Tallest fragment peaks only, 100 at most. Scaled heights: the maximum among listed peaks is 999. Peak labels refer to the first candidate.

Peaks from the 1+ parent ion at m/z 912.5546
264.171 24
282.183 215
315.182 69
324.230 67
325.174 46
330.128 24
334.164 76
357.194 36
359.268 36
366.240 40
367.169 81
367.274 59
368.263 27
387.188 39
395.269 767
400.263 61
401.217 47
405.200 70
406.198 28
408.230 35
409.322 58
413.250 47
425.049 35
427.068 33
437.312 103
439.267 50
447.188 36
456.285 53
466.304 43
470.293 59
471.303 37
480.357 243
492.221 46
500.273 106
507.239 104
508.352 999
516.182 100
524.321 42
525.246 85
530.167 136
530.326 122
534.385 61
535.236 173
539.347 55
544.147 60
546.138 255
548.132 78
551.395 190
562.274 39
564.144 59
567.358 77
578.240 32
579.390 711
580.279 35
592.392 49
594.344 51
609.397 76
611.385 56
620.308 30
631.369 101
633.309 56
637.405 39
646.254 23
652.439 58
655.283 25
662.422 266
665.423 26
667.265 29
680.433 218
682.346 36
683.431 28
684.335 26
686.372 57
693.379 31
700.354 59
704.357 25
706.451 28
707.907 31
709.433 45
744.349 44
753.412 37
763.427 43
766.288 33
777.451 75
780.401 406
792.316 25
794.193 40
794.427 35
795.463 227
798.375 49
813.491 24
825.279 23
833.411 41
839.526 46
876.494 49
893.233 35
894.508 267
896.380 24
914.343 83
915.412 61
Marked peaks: y3 +TDV = 334.164, y4 +A = 405.200, y6 +LI = 631.369, b3 +API = 282.183, b4 +L = 395.269, b5 +I = 508.352, b6 +A = 579.390, b7 +T = 680.433, b8 +D = 795.463, y4-18 = 387.188, y5-18 = 500.273, b7-18 = 662.422, b8-18 = 777.451, a4 = 367.274, a5 = 480.357, a6 = 551.395, a7 = 652.439, internal PIL = 324.230, internal PILI = 437.312, internal PILIAT = 609.397, y4+i = 406.198
Peptide matches:
- APILIATDV: 0.99
Modified residues: none | Bond coverage: 6 of 8 | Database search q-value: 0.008 | Order not shown by the fragments: A1-I3

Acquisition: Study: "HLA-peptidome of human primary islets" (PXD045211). Sample origin: Homo sapiens. Sample details: material: pancreatic islets; clinical group: non-diabetic donor; treatment: none (untreated); extract: HLA class I-bound peptides (W6/32 immunoprecipitation). Measurement was carried out with no protease digestion. Data acquired on timsTOF SCP.